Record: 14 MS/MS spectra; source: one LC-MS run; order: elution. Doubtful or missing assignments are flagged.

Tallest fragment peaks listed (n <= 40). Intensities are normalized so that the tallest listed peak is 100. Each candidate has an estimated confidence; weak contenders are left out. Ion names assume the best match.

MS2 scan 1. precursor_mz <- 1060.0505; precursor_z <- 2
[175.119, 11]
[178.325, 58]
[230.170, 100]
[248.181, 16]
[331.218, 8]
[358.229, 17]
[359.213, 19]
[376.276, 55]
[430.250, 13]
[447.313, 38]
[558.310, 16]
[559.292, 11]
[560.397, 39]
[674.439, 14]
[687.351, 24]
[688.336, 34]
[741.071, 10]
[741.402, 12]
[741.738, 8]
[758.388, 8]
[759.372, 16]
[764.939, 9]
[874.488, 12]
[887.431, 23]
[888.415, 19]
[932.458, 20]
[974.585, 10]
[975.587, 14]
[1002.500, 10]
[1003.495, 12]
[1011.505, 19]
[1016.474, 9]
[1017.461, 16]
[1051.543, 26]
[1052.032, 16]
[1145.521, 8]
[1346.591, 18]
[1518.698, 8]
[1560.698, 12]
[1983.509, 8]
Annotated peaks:
376.276 y1 +K[TMT6plex]
447.313 y2 +A
560.397 y3 +L
674.439 y4 +N
974.585 y7 +SNV
359.213 b1 +[TMT6plex]-Q[Deamidated]
430.250 b2 +A
559.292 b3 +E
688.336 b4 +E
759.372 b5 +A
888.415 b6 +E
1017.461 b7 +E
1145.521 b8 +Q
1346.591 b10 +SN
331.218 a1
1051.543 prec-NH3(2+)
230.170 intact tag
Peptide call: [TMT6plex]-Q[Deamidated]AEEAEEQSNVNLAK[TMT6plex] (prob. 95%)
Molecular formula: C83[13C]8H149N21[15N]2O34; Precursor error: +0.9 ppm; Observed mass: 2118.086 Da

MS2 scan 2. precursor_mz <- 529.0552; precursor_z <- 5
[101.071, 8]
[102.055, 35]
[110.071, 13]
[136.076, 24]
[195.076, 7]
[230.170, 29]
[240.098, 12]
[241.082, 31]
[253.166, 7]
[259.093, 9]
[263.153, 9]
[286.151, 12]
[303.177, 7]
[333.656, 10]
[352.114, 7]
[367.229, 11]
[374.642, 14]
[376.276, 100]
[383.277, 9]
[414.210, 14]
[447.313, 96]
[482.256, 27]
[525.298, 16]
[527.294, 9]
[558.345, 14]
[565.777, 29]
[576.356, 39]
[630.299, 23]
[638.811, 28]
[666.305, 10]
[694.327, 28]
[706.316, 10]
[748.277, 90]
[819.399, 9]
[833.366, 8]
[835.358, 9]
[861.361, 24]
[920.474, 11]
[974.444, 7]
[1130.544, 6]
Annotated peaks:
376.276 y1 +K[TMT6plex]
447.313 y2 +A
576.356 y3 +E
367.229 b1 +[TMT6plex]-H
482.256 b2 +D
748.277 b4 +C[Trioxidation]D
374.642 b4(2+)
861.361 b5 +L
974.444 b6 +L
1130.544 b7 +R
565.777 b7(2+)
630.299 b8(2+) +E
694.327 b9(2+) +Q
558.345 y3-H2O
833.366 a5
241.082 int. EE-H2O
259.093 int. EE
286.151 int. RE
383.277 int. LLR
414.210 int. REQ
527.294 int. LREQ
101.071 Q immonium
102.055 E immonium
110.071 H immonium
136.076 Y immonium
230.170 intact tag
Peptide call: [TMT6plex]-HDC[Trioxidation]DLLREQYEEEQEAK[TMT6plex] (prob. 90%)
Molecular formula: C104[13C]8H175N27[15N]2O42S; Precursor error: +0.6 ppm; Observed mass: 2640.240 Da

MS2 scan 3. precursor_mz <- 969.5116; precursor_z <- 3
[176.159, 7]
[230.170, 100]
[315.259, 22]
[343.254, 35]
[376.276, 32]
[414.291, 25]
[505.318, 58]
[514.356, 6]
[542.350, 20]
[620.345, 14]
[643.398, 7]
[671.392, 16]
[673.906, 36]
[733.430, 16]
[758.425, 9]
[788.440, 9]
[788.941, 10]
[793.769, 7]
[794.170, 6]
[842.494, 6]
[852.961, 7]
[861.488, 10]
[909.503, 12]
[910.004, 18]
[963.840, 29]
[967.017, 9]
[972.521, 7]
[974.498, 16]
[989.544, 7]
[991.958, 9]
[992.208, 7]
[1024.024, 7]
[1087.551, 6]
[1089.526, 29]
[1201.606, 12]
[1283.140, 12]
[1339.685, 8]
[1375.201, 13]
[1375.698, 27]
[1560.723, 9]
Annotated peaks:
376.276 y1 +K[TMT6plex]
505.318 y2 +E
620.345 y3 +D
733.430 y4 +L
861.488 y5 +Q
989.544 y6 +Q
673.906 y7(2+) +K[TMT6plex]
788.440 y9(2+) +ND
852.961 y10(2+) +E
343.254 b1 +[TMT6plex]-L
414.291 b2 +A
542.350 b3 +Q
671.392 b4 +E
758.425 b5 +S
1087.551 b15(2+)
1201.606 b17(2+) +LD
972.521 y6-NH3
315.259 a1
514.356 a3
643.398 a4
230.170 intact tag
788.941 y9(2+) isotope
Peptide call: [TMT6plex]-LAQEST[Dehydrated]M[Oxidation]DVENDK[TMT6plex]QQLDEK[TMT6plex] (prob. 55%); else [TMT6plex]-LAQESTM[Oxidation]D[Dehydrated]VENDK[TMT6plex]QQLDEK[TMT6plex] (prob. 25%)
Localization is not certain.
Observed mass: 2905.513 Da

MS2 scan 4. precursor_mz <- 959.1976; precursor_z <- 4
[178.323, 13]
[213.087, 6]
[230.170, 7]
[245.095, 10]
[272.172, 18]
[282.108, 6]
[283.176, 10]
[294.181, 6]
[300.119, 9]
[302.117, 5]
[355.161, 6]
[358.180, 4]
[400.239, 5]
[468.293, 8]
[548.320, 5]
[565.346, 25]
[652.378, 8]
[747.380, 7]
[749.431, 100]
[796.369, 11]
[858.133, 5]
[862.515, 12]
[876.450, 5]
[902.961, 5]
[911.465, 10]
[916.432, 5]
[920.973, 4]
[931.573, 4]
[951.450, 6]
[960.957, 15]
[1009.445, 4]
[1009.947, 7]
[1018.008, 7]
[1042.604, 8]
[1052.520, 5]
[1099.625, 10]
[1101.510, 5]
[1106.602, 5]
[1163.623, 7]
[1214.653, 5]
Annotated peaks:
272.172 y2 +PR
468.293 y4 +PV
565.346 y5 +P
283.176 y5(2+)
652.378 y6 +S
749.431 y7 +P
862.515 y8 +L
1106.602 y10 +PM[Oxidation]
1163.623 y11 +G
548.320 y5-NH3
1042.604 y10-CH4SO
1099.625 y11-CH4SO
1214.653 y12-CH4SO
400.239 b2-H3PO4
796.369 b12-H2O(2+)
960.957 b16-NH3(2+)
213.087 int. PD
245.095 int. PM[Oxidation]
294.181 int. PPV
302.117 int. GPM[Oxidation]
355.161 int. PAAD
358.180 int. PM[Oxidation]L
230.170 intact tag
Peptide call: [TMT6plex]-TS[Phospho]LSSLRSEHSN[Deamidated]GTVAPDS[Phospho]PAADGPM[Oxidation]LPSPPVPR (prob. 30%); else [TMT6plex]-T[Phospho]SLSSLRSEHSNGTVAPDS[Phospho]PAADGPM[Oxidation]LPSPPVPR via the M+1 peak (prob. 15%); else [TMT6plex]-TS[Phospho]LSSLRSEHSNGTVAPDS[Phospho]PAADGPM[Oxidation]LPSPPVPR via the M+1 peak (prob. 10%)
Observed mass: 3832.761 Da

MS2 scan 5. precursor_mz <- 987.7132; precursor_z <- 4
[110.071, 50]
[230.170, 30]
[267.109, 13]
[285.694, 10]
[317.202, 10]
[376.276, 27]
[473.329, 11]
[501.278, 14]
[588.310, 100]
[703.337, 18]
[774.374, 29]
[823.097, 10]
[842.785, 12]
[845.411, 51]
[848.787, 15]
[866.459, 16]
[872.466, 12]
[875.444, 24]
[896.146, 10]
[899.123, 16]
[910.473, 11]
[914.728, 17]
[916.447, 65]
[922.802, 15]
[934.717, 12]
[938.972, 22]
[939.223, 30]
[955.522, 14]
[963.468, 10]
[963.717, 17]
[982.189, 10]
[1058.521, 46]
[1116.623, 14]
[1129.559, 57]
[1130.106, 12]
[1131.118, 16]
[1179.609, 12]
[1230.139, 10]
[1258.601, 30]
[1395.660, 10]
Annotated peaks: no assignments
Peptide call: not identified
Observed mass: 3946.824 Da

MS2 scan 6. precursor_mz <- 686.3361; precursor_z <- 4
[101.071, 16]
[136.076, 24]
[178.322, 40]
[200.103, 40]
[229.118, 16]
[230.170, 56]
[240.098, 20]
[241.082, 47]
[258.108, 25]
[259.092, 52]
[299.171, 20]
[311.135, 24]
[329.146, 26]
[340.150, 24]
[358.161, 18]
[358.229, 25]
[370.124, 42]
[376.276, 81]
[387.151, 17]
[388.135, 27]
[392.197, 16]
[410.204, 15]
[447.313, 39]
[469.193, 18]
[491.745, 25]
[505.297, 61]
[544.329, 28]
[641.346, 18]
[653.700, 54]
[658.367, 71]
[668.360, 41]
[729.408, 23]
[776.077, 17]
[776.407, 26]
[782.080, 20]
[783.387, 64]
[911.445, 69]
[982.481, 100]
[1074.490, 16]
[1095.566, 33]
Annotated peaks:
376.276 y1 +K[TMT6plex]
447.313 y2 +A
544.329 y3 +N[Ammonia-loss]
658.367 y4 +N
729.408 y5 +A
1074.490 y8 +DDD
358.229 b1 +[TMT6plex]-Q
505.297 b2 +F
668.360 b3 +Y
783.387 b4 +D
911.445 b5 +Q
982.481 b6 +A
1095.566 b7 +L
641.346 y4-NH3
200.103 int. QA
299.171 int. QAV
101.071 Q immonium
136.076 Y immonium
230.170 intact tag
Peptide call: [TMT6plex]-QFYDQALQQAVM[Oxidation]DDDANN[Ammonia-loss]AK[TMT6plex] (prob. 60%); else [TMT6plex]-QFYDQALQQAVM[Oxidation]DDDAN[Ammonia-loss]NAK[TMT6plex] (prob. 15%)
Localization is not certain.
Observed mass: 2741.315 Da

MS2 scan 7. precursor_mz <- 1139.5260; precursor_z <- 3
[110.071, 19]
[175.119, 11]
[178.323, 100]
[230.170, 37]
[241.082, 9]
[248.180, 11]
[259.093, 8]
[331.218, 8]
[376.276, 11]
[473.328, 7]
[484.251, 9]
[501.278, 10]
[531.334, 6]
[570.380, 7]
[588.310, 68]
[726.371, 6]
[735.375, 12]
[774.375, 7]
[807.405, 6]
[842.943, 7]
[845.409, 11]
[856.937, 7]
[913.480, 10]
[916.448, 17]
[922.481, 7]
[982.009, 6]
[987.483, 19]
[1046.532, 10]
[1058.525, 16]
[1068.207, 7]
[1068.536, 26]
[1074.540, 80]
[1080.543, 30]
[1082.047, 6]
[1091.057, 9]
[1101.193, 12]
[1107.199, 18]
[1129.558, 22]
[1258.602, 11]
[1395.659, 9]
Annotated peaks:
175.119 y1 +R
501.278 y5
588.310 y6 +S
774.375 y8 +AD
845.409 y9 +A
916.448 y10 +A
987.483 y11 +A
1058.525 y12 +A
1129.558 y13 +A
1258.602 y14 +E
1395.659 y15 +H
331.218 b1 +[TMT6plex]-T
531.334 b3 +SL
484.251 y5-NH3
110.071 H immonium
230.170 intact tag
Peptide call: [TMT6plex]-TSLASLRS[Phospho]EQSN[Deamidated]GS[Phospho]VLHEAAAAAADSPAGTR via the M+1 peak (prob. 40%); else [TMT6plex]-TSLAS[Phospho]LRSEQSNGS[Phospho]VLHEAAAAAADSPAGTR via the M+2 peak (prob. 10%); else [TMT6plex]-TSLAS[Phospho]LRSEQS[Phospho]NGSVLHEAAAAAADSPAGTR via the M+2 peak (prob. 10%); else [TMT6plex]-TSLASLRS[Phospho]EQSNGS[Phospho]VLHEAAAAAADSPAGTR via the M+2 peak (prob. 5%)
Observed mass: 3415.556 Da (M+1 peak)

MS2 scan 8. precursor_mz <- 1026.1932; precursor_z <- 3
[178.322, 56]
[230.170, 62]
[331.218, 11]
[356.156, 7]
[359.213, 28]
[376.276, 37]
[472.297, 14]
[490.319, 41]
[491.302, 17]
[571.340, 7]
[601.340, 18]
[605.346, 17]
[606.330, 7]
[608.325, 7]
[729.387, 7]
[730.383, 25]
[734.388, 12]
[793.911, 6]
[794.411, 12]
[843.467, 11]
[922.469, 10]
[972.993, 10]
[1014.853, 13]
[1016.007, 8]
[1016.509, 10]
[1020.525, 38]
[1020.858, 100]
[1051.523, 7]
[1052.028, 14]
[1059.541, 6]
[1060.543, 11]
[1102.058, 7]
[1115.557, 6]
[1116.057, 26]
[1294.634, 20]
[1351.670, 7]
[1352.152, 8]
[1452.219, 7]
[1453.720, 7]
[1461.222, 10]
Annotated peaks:
376.276 y1 +K[TMT6plex]
490.319 y2 +N
359.213 b1 +[TMT6plex]-E
472.297 b2 +L
601.340 b3 +E
730.383 b4 +E
843.467 b5 +I
1059.541 b7 +SE
608.325 b8(2+) +R
729.387 b10(2+) +LE
793.911 b11(2+) +E
1016.007 b17(2+)
1051.523 b18(2+) +A
1115.557 b19(2+) +Q
331.218 a1
230.170 intact tag
794.411 b11(2+) isotope
1016.509 b17(2+) isotope
1052.028 b18(2+) isotope
Peptide call: [TMT6plex]-ELEEISERLEEAGGATSAQVE[Dehydrated]M[Oxidation]NK[TMT6plex] (prob. 80%)
Observed mass: 3075.558 Da

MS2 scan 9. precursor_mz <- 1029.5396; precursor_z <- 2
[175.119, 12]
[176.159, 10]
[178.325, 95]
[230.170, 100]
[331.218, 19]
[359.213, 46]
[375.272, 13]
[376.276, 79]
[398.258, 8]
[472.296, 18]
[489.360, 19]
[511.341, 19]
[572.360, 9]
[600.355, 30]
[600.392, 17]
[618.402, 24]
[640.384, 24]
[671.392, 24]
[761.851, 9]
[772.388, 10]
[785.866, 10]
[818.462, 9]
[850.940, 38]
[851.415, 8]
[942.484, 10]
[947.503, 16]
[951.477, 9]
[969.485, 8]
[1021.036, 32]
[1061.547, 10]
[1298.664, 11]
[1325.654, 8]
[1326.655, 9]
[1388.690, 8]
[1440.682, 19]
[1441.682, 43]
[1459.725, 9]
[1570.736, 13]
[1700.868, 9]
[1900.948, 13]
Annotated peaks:
376.276 y1 +K[TMT6plex]
489.360 y2 +I
618.402 y3 +E
359.213 b1 +[TMT6plex]-E
472.296 b2 +L
600.355 b3 +Q
671.392 b4 +A
818.462 b5 +F
947.503 b6 +E
1061.547 b7 +N
1325.654 b9 +IE[Cation:Na]
1440.682 b10 +D
600.392 y3-H2O
331.218 a1
572.360 a3
1021.036 prec-NH3(2+)
230.170 intact tag
1326.655 b9 isotope
Peptide call: [TMT6plex]-ELQAFENIEDEIK[TMT6plex] plus a sodium ion in place of a proton (+21.982 Da), site not determined (prob. 90%)
Observed mass: 2057.065 Da

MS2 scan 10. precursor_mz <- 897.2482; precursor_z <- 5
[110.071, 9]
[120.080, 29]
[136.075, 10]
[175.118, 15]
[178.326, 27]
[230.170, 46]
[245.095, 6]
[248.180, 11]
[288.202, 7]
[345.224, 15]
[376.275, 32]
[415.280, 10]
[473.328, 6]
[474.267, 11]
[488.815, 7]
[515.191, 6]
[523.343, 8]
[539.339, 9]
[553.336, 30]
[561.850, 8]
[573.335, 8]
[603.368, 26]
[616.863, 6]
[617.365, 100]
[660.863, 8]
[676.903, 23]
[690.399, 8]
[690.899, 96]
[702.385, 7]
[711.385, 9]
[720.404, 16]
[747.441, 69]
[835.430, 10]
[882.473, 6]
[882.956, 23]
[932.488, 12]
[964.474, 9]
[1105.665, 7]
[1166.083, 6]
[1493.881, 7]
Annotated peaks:
175.118 y1 +R
288.202 y2 +L
345.224 y3 +G
474.267 y4 +E
573.335 y5 +V
720.404 y6 +F
835.430 y7 +D
964.474 y8 +E
415.280 b3(2+) +[TMT6plex]-K[TMT6plex]IE
488.815 b4(2+) +F
1105.665 b5 +E
553.336 b5(2+)
617.365 b6(2+) +Q
690.899 b7(2+) +F
1493.881 b8 +L
747.441 b8(2+)
120.080 F immonium
136.075 Y immonium
230.170 intact tag
Peptide call: [TMT6plex]-K[TMT6plex]IEFEQFLPMMQAIS[Phospho]NNK[TMT6plex]DQGGY[Phospho]EDFVEGLR via the M+1 peak (prob. 70%); else [TMT6plex]-K[TMT6plex]IEFEQFLPMMQAIS[Phospho]N[Deamidated]NK[TMT6plex]DQGGY[Phospho]EDFVEGLR (prob. 10%); else [TMT6plex]-K[TMT6plex]IEFEQFLPMMQAIS[Phospho]NN[Deamidated]K[TMT6plex]DQGGY[Phospho]EDFVEGLR (prob. 10%)
Deamidation and a 13C precursor both add about 1 Da.
Observed mass: 4481.205 Da (M+1 peak)

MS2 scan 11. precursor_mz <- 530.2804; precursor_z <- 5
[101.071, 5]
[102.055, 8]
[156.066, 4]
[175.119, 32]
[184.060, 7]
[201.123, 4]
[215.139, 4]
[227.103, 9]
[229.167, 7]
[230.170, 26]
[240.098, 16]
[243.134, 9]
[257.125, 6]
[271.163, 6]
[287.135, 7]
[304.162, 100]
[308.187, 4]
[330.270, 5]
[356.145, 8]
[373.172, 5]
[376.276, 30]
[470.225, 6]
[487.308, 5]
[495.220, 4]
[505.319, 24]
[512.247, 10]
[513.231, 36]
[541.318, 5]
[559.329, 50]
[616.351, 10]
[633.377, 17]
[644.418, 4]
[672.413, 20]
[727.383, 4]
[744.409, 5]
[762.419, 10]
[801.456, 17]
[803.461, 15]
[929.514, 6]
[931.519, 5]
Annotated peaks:
376.276 y1 +K[TMT6plex]
505.319 y2 +E
633.377 y3 +Q
762.419 y4 +E
559.329 b2 +[TMT6plex]-TK[Succinyl]
672.413 b3 +L
801.456 b4 +E
929.514 b5 +Q
487.308 y2-H2O
616.351 y3-NH3
308.187 y3-H2O(2+)
744.409 y4-H2O
541.318 b2-H2O
271.163 b2-H2O(2+)
644.418 a3
101.071 Q immonium
102.055 E immonium
230.170 intact tag
Peptide call: [TMT6plex]-TK[Succinyl]LEQQVDDLEGSLEQEK[TMT6plex] (prob. 40%)
Observed mass: 2646.366 Da

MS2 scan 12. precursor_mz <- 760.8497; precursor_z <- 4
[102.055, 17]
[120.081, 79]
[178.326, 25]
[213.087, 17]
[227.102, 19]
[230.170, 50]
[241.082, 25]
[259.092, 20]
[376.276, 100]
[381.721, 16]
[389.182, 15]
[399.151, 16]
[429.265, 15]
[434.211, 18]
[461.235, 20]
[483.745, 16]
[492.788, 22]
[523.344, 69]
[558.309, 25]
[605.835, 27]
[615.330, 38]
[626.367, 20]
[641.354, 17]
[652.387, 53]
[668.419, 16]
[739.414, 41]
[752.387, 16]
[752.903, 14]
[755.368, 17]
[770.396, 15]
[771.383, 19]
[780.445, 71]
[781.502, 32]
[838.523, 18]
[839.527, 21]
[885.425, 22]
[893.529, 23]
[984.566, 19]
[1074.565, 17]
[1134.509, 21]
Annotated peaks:
376.276 y1 +K[TMT6plex]
523.344 y2 +F
652.387 y3 +E
780.445 y4 +Q
893.529 y5 +I
429.265 b3 +[TMT6plex]-AGA
558.309 b4 +E
615.330 b5 +G
381.721 y4-H2O(2+)
771.383 b7-H3PO4
885.425 b8-H3PO4
102.055 E immonium
120.081 F immonium
230.170 intact tag
Peptide call: [TMT6plex]-AGAEGSS[Phospho]NVFS[Phospho]MFDQTQIQEFK[TMT6plex] via the M+1 peak (prob. 35%); else [TMT6plex]-AGAEGS[Phospho]SNVFS[Phospho]MFDQTQIQEFK[TMT6plex] via the M+1 peak (prob. 25%); else [TMT6plex]-AGAEGSS[Phospho]NVFSMFDQT[Phospho]QIQEFK[TMT6plex] via the M+1 peak (prob. 15%); else [TMT6plex]-AGAEGS[Phospho]SNVFSMFDQT[Phospho]QIQEFK[TMT6plex] via the M+1 peak (prob. 10%)
Localization is not certain.
Observed mass: 3039.370 Da (M+1 peak)

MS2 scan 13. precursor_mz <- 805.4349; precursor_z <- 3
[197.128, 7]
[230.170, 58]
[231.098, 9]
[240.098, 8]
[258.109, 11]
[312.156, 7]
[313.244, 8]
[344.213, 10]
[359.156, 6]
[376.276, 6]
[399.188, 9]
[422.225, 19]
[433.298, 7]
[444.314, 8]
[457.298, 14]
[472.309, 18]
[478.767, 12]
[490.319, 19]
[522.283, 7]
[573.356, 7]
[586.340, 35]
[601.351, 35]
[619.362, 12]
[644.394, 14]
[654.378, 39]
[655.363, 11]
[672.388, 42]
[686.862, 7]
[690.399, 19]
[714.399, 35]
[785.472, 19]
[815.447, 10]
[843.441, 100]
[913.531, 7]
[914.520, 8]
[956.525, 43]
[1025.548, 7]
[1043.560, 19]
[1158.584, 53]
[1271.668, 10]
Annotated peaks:
376.276 y1 +K[TMT6plex]
433.298 y2 +G
490.319 y3 +G
619.362 y4 +E
690.399 y5 +A
914.520 y7 +Q[Ammonia-loss]I
1043.560 y8 +E
522.283 y8(2+)
686.862 y11(2+) +DLT
344.213 b1 +[TMT6plex]-N
457.298 b2 +L
472.309 y3-H2O
601.351 y4-H2O
672.388 y5-H2O
785.472 y6-H2O
1025.548 b7-NH3
240.098 int. AEG-H2O
258.109 int. AEG
230.170 intact tag
Peptide call: [TMT6plex]-NLQQEISDLTEQ[Ammonia-loss]IAEGGK[TMT6plex] (prob. 25%); else [TMT6plex]-NLQ[Ammonia-loss]QEISDLTEQIAEGGK[TMT6plex] (prob. 5%); else [TMT6plex]-NLQQ[Ammonia-loss]EISDLTEQIAEGGK[TMT6plex] (prob. 5%)
Localization is not certain.
Observed mass: 2413.283 Da

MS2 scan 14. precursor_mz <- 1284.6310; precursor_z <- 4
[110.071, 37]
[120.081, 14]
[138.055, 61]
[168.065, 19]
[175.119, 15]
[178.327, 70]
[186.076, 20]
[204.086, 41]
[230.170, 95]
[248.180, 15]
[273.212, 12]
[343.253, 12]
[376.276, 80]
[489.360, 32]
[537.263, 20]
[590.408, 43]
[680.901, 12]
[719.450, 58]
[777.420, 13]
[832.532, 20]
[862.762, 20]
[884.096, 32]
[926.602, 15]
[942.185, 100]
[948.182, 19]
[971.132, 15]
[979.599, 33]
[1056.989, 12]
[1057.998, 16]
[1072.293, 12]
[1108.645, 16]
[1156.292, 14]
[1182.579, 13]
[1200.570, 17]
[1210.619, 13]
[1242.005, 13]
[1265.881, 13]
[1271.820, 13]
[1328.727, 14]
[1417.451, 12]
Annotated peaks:
376.276 y1 +K[TMT6plex]
489.360 y2 +L
590.408 y3 +T
719.450 y4 +E
832.532 y5 +L
979.599 y6 +F
1108.645 y7 +E
1328.727 y9 +GY
343.253 b1 +[TMT6plex]-L
926.602 b4 +K[TMT6plex]PE
777.420 b9(2+)
1057.998 b13(2+)
1200.570 b16(2+) +LDG
884.096 b18(3+) +IH
110.071 H immonium
120.081 F immonium
230.170 intact tag
Peptide call: [TMT6plex]-LK[TMT6plex]PESM[Oxidation]YETW[Oxidation]EDDLDGIHIVAFAEEADPDGYEFLETLK[TMT6plex] (prob. 35%)
Observed mass: 5134.495 Da

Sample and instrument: The sample analysed here came from Mus musculus. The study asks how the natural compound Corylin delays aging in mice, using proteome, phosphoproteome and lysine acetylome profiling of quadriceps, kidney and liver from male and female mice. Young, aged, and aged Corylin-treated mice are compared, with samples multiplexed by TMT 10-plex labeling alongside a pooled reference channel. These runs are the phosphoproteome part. For digestion, trypsin was used. Data acquired on Orbitrap Fusion Lumos.